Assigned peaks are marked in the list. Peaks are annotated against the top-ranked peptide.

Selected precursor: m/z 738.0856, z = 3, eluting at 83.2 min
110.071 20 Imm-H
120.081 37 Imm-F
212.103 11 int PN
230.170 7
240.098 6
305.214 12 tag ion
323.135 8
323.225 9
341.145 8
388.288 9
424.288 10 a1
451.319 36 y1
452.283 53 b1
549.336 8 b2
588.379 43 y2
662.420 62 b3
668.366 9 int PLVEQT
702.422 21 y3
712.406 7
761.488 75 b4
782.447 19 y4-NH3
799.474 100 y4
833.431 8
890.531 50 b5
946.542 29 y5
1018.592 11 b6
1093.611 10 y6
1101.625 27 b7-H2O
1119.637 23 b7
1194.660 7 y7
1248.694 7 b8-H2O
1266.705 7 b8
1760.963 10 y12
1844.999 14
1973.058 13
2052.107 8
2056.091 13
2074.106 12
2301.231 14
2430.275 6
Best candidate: (tmtpro)-FPLVEQTFFPNHK(tmtpro)
Chance of being right: 99%
Formula: C94[13C]14H160N20[15N]4O25; Calculated monoisotopic mass: 2211.2338 Da; Mass error: +0.5 ppm; Backbone bonds with an ion: 12 of 12; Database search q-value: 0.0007; Protein's organism: Rattus norvegicus; Residues whose order the peaks leave open: none

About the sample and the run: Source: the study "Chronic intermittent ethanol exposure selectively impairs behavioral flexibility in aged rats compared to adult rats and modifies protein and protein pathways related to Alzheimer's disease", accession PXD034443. This sample is of Rattus norvegicus origin. Sample details: material: hippocampus; time: young adult (8 weeks old at start); tmt mix: ethanol gavage and water gavage rats; fraction: 19. The sample was digested using trypsin. Instrument of acquisition: Q Exactive HF.